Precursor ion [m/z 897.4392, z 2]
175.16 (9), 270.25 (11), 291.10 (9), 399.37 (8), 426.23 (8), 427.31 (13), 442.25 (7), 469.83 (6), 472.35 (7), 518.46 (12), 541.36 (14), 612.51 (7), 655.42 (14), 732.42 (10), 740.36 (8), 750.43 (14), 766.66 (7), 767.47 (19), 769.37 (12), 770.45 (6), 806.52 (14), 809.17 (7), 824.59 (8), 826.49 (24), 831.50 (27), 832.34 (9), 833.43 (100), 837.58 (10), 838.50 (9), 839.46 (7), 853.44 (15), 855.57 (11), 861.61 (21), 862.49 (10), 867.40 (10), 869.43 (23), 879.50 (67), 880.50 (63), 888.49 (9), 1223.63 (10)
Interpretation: APGDETPEKVDHGGISGK 98%
Theoretical neutral mass: 1792.8592 Da | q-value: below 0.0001
Labelled peaks: 291.10 [y(3)]; 518.46 [y(6)]; 655.42 [y(7)]; 869.43 [y(9)]; 1223.63 [y(12)]; 612.51 [y(12)++]; 824.59 [b(17)++]; 442.25 [a(5)]; 769.37 [a(8)]; 888.49 [parent-H2O++]

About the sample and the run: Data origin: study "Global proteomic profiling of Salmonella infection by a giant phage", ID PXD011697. The material is from Salmonella phage SPN3US. Recorded for this sample: material: cells; medium: M9CA medium with glucose. Proteolysis: trypsin. Which instrument? Orbitrap Fusion Lumos. The fragment scans are low resolution (about ±0.5 m/z).